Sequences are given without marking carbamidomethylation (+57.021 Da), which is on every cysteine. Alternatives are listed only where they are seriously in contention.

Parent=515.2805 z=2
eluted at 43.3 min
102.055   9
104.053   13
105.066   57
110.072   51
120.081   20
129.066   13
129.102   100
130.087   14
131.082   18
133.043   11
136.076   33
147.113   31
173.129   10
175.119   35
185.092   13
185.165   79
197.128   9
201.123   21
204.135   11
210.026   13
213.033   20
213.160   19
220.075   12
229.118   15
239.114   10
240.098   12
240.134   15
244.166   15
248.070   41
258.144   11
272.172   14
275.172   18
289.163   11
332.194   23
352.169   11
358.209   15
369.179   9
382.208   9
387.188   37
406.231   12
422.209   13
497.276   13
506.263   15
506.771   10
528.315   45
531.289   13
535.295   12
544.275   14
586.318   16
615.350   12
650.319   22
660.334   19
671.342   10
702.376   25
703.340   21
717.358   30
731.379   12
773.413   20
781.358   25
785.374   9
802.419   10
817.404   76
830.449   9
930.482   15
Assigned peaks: 129.10 y(1)-H2O, 130.09 y(1)-NH3, 147.11 y(1), 185.17 a(2), 213.16 b(2), 258.14 y(2)-NH3, 275.17 y(2), 332.19 y(3), 382.21 int. PVGQ, 506.77 parent-NH3++, 528.32 y(5), 615.35 y(6), 702.38 y(7), 817.40 y(8), 930.48 y(9)
Candidate: VLDSSPVGQK
Confidence in the match: 99%
Lower-ranked matches: none in contention
PTMs: none; Elemental formula: C44H76N12O16; Theoretical neutral mass: 1028.5502 Da; Bond coverage: 8 of 9; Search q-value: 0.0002; Residues whose order the peaks leave open: P6-V7

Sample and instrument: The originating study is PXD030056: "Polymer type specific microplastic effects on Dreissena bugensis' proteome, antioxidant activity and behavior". The sample is from Dreissena rostriformis bugensis. Conditions of this sample: material: digestive gland. The protein sample was treated with trypsin for digestion. Acquisition was done on Q Exactive HF-X.